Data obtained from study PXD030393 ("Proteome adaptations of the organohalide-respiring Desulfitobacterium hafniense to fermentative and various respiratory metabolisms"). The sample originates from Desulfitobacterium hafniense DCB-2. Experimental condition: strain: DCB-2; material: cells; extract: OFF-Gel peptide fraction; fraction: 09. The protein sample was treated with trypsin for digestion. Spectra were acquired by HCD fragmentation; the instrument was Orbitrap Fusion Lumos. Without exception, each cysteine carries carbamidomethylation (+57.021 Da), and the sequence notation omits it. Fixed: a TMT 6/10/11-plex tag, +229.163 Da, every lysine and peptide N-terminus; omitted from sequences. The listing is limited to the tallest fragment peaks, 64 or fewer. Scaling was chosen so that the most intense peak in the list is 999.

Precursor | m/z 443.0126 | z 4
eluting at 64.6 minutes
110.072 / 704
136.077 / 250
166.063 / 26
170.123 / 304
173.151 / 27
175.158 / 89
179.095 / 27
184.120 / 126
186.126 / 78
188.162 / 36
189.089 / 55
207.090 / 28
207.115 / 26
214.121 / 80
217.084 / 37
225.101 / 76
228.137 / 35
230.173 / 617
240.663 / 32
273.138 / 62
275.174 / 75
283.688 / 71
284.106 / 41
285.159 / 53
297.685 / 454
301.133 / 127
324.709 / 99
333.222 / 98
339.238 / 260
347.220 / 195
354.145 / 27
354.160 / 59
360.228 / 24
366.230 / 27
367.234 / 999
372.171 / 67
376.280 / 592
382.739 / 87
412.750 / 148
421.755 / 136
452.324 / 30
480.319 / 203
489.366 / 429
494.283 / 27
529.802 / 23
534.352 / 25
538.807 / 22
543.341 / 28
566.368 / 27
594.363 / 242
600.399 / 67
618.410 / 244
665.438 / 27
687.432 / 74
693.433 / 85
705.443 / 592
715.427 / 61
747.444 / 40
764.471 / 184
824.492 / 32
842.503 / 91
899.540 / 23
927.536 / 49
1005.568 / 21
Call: HLNVAYHSEIK
Conf.: almost certain
PTMs: only the fixed ones; Calculated mass: 1768.0037 Da; Precursor mass error: +9.9 ppm; Intensity explained: 87%; Cleavages seen: 10 of 10; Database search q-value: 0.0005; Precursor neutral mass: 1768.021 Da
Matched peaks: b1 367.234, Imm-H 110.072, cleaved tag 230.173, y1 376.280, y4 705.443, b3++ 297.685, y2 489.366, a1 339.238, Imm-Y 136.077, y3 618.410, b3 594.363, b2 480.319, b4++ 347.220, b5 764.471, y5-H2O++ 412.750, y5++ 421.755, YH internal 301.133, b1++ 184.120, y5 842.503, b5++ 382.739, b4 693.433, NV internal 214.121, NV-CO internal 186.126, HS internal 225.101, y4-H2O 687.432, y3-H2O 600.399, AYH internal 372.171, YH-CO internal 273.138, SE-CO internal 189.089, NVA internal 285.159, b6 927.536, b5-NH3 747.444, SE internal 217.084, LN internal 228.137, y5-H2O 824.492, b2++ 240.663, a2 452.324, HS-H2O internal 207.090, a3 566.368, HSE internal 354.145, a4 665.438, y6-H2O++ 494.283, y7-H2O++ 529.802, a6 899.540, y7++ 538.807, y6 1005.568